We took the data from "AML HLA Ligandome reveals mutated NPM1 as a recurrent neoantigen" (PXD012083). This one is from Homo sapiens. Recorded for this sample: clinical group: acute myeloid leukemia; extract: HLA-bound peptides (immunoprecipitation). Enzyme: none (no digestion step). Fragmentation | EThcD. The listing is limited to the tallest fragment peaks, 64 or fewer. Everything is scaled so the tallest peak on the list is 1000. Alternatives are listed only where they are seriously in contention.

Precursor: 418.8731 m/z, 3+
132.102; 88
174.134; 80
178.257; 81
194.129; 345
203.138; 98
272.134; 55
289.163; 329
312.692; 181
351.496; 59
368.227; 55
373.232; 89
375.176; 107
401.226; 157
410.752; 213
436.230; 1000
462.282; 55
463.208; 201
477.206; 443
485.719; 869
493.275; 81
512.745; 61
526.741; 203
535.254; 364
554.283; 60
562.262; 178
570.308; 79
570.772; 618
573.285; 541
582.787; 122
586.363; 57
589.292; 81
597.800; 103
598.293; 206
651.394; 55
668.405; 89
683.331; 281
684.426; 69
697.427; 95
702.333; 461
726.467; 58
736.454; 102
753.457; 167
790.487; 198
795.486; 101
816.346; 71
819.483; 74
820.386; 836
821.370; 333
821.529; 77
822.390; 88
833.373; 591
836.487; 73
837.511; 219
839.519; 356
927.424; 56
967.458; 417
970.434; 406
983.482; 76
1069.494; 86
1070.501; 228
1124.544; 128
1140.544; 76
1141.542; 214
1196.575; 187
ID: DRFHEMHVAL
Probability correct: 99%
Mods: none
Calculated monoisotopic mass: 1253.5975 Da
Error: -0.0 ppm
Bonds covered: 8 of 9
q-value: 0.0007
Protein: E3 ubiquitin-protein ligase TRAF7 (TRAF7, Q6Q0C0)
Protein positions: 296-305
Neutral mass: 1253.597 Da
Residues whose order the peaks leave open: D1-R2
Assigned peaks:
| m/z | ion |
|---|---|
| 132.102 | y1+ |
| 203.138 | y2+ |
| 272.134 | b2+ |
| 289.163 | c2+ |
| 436.230 | c3+ |
| 477.206 | b7++ |
| 485.719 | c7++ |
| 526.741 | b8++ |
| 535.254 | c8++ |
| 554.283 | z5+ |
| 562.262 | b9++ |
| 570.308 | y5+ |
| 570.772 | c9++ |
| 573.285 | c4+ |
| 683.331 | z6+ |
| 702.333 | c5+ |
| 816.346 | b6+ |
| 820.386 | z7+ |
| 833.373 | c6+ |
| 967.458 | z8+ |
| 970.434 | c7+ |
| 983.482 | y8+ |
| 1069.494 | c8+ |
| 1140.544 | c9+ |